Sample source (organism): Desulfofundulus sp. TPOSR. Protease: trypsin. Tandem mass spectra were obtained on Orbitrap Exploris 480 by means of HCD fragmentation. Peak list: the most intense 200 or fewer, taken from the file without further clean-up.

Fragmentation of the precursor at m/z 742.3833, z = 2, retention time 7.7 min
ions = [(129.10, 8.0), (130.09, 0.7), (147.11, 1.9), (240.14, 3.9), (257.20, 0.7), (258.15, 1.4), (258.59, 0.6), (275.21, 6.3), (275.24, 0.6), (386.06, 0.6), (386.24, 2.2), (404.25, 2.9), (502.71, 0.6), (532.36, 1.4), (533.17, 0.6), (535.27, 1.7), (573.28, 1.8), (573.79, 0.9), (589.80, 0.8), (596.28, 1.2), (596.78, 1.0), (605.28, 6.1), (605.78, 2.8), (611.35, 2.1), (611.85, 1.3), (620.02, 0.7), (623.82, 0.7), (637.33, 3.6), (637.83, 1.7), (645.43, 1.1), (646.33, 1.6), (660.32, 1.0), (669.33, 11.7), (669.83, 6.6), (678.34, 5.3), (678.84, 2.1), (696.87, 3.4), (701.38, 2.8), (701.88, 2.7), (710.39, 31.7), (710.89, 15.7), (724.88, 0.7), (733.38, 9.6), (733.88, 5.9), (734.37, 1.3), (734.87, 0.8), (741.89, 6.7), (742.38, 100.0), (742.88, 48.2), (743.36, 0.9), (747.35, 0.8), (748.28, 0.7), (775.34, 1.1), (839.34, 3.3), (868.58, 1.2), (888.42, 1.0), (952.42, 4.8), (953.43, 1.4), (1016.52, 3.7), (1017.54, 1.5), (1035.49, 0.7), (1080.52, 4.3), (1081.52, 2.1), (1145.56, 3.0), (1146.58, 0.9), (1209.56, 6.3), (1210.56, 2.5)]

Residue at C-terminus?
It is lysine (K).

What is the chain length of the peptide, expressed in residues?
It has 11 residues.

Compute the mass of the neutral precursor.
Applying (m/z − 1.00728) × 2 yields 1482.752 Da.

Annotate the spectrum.
147.11  y1
275.21  y2
404.25  y3
645.43  y5
611.35  y9++
839.34  b6
952.42  b7
1080.52  b8
1209.56  b9
605.28  b9++
669.33  b10++
129.10  y1-H2O
130.09  y1-NH3
257.20  y2-H2O
386.24  y3-H2O
888.42  b7-CH4SO
1016.52  b8-CH4SO
1145.56  b9-CH4SO
596.28  b9-H2O++
710.39  p-CH4SO++
733.38  p-H2O++
742.38  p++
596.78  b9-H2O++ iso1
605.78  b9++ iso1
611.85  y9++ iso1
669.83  b10++ iso1
710.89  p-CH4SO++ iso1
733.88  p-H2O++ iso1
742.88  p++ iso1
953.43  b7 iso1
1081.52  b8 iso1
1210.56  b9 iso1

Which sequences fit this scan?
M[Oxidation]DRYQELKEKK, probability 0.99